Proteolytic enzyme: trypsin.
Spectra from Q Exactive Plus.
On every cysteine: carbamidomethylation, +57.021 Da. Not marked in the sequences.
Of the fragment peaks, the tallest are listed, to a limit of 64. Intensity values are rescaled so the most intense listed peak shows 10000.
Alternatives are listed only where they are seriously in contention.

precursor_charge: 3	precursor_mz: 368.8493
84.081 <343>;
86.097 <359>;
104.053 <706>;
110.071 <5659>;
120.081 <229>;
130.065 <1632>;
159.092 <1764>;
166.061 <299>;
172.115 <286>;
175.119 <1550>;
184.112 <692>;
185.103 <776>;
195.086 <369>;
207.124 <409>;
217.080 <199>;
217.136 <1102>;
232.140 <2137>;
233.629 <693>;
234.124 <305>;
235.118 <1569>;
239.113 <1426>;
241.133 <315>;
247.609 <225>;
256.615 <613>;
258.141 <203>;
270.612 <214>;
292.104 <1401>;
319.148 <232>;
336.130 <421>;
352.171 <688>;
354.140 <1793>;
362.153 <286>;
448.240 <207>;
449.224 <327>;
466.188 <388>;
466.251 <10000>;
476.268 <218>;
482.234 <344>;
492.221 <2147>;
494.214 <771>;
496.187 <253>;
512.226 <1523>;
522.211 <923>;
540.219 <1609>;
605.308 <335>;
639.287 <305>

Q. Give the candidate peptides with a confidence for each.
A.
* HTDWVPHGR (confidence 0.99)

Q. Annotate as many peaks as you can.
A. 110.07 = imm(H), 159.09 = imm(W), 175.12 = y1, 185.10 = y3^2, 195.09 = HG internal, 207.12 = PH-CO internal, 217.08 = TD internal, 232.14 = y2, 233.63 = y4^2, 235.12 = PH internal, 239.11 = b2, 270.61 = b4^2, 336.13 = b3-H2O, 352.17 = y3-NH3, 354.14 = b3, 448.24 = y4-H2O, 449.22 = y4-NH3, 466.25 = y4, 512.23 = a4, 522.21 = b4-H2O, 540.22 = b4, 639.29 = b5

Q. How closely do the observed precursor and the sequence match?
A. We calculate m/z 368.8493, so the error is 0.0 ppm.